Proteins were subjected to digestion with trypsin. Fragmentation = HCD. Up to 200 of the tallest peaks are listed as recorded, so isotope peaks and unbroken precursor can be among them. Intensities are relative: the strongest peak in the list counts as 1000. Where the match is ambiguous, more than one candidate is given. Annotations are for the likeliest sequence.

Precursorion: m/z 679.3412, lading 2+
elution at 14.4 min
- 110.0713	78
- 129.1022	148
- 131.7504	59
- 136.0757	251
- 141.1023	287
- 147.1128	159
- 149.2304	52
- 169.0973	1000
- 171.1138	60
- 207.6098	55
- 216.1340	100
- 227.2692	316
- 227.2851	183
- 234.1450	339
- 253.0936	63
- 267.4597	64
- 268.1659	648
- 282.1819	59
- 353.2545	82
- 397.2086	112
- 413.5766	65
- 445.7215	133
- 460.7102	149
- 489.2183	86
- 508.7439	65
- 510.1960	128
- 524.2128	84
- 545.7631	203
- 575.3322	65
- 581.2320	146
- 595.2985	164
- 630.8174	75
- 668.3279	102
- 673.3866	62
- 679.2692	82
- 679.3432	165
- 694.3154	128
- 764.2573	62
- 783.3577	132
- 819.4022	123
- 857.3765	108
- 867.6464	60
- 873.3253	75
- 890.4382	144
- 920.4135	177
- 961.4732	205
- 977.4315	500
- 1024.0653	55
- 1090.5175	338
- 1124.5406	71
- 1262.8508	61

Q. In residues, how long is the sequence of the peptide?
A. The peptide is 13 residues long.

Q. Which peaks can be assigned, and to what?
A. 147.1128: y1 +K | 234.1450: y2 +S | 397.2086: y3 +Y | 668.3279: y6 +EAA | 783.3577: y7 +D | 920.4135: y8 +H | 460.7102: y8^2+ | 977.4315: y9 +G | 489.2183: y9^2+ | 1090.5175: y10 +L | 545.7631: y10^2+ | 595.2985: y11^2+ +V | 630.8174: y12^2+ +A | 169.0973: b2 +PA | 268.1659: b3 +V | 575.3322: b6 +LGH | 819.4022: b8 +DE | 890.4382: b9 +A | 445.7215: b9^2+ | 961.4732: b10 +A | 1124.5406: b11 +Y | 129.1022: y1-H2O | 216.1340: y2-H2O | 141.1023: a2 | 679.3432: p^2+ | 171.1138: int. AV | 253.0936: int. HD | 110.0713: immonium H | 136.0757: immonium Y

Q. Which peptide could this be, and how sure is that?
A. PAVLGHDEAAYSK
Probability correct: 0.99

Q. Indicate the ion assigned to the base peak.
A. Ion: b2. m/z: 169.0973. Corresponds to the first 2 residues (PA), charge 1+.

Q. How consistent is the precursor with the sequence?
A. m/z calculated: 679.3410. Resulting error: +0.3 ppm.